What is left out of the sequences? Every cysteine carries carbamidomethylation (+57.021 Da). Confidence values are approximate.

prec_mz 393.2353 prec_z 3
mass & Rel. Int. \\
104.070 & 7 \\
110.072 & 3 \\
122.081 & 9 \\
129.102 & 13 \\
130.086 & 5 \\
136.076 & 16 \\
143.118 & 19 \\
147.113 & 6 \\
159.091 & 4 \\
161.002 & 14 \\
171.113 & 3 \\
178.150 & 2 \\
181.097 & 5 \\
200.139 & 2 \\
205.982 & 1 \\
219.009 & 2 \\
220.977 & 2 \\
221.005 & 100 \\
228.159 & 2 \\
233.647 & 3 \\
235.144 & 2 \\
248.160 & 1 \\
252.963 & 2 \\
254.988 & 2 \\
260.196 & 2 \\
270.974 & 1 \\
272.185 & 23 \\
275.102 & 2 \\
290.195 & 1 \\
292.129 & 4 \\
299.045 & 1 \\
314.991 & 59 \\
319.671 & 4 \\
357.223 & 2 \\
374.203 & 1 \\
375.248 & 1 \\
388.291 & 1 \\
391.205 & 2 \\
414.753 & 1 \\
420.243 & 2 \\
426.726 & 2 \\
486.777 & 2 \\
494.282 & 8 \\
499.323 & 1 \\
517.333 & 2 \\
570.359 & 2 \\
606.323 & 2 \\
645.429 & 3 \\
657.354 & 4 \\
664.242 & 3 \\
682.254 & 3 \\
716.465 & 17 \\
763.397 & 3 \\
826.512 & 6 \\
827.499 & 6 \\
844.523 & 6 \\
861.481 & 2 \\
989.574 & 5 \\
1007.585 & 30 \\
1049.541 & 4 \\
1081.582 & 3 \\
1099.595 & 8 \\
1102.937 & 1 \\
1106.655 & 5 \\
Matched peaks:
ion	m/z
y_1-H2O	129.102
y_1-NH3	130.086
Imm-Y	136.076
a_2	143.118
y_1	147.113
b_2	171.113
y_2	260.196
y_3	388.291
y_4-H2O	499.323
y_4	517.333
y_5	645.429
y_6	716.465
y_7-H2O	826.512
y_7-NH3	827.499
y_7	844.523
y_8-H2O	989.574
y_8	1007.585
y_9	1106.655
Plausible peptides:
* AVYQAKEKLK: 99%
Chemical formula: C54H92N14O15
Calculated mass: 1176.6867 Da
Intensity explained: 32%
Order not shown by the fragments: none

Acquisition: Taxon: Homo sapiens. The sample: strain: Jurkat; material: cells; health: T-cell acute lymphoblastic leukemia; treatment: lysis with sodium deoxycholate; dose: 0.25% (w/v); extract: HLA class I immunoprecipitation (W6/32); fraction: pooled odd fractions. The peptides were measured without protease digestion. Mass spectrometer used: Orbitrap Fusion Lumos.